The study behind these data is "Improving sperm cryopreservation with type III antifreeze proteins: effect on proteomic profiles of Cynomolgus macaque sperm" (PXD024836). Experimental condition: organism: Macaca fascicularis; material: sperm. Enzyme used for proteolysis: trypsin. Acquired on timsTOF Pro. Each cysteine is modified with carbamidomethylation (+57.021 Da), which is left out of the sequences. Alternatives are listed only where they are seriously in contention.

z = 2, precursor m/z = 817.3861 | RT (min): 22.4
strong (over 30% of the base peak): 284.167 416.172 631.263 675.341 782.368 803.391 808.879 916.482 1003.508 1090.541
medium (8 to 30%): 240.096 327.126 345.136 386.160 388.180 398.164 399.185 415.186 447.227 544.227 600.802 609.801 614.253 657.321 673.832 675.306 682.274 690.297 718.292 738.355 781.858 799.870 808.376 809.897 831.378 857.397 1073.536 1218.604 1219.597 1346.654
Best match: ASEGAQSSLQEVYHK
Match confidence: high, 99%
Formula: C69H108N20O26; Monoisotopic mass: 1632.7744 Da; Error: -10.2 ppm; Explained intensity: 84%; Bond coverage: 12 of 14; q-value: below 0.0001; Measured neutral mass: 1632.758 Da; Order not shown by the fragments: E11-V12, H14-K15
Fragment annotation:
* 1090.541 = y9
* 803.391 = y6
* 808.879 = parent-17^2+
* 916.482 = y7
* 416.172 = b5
* 1003.508 = y8
* 675.341 = y5
* 631.263 = b7
* 284.167 = y2
* 738.355 = y13^2+
* 1219.597 = y10 M+1
* 1218.604 = y10
* 718.292 = b8
* 447.227 = y3
* 544.227 = b6
* 808.376 = parent-18^2+
* 398.164 = b5-18
* 673.832 = y12^2+
* 600.802 = y10-18^2+
* 327.126 = b4-18
* 345.136 = b4
* 609.801 = y10^2+
* 690.297 = a8
* 1346.654 = y12
* 388.180 = a5
* 781.858 = y14^2+
* 657.321 = y5-18
* 831.378 = b9
* 386.160 = internal EGAQ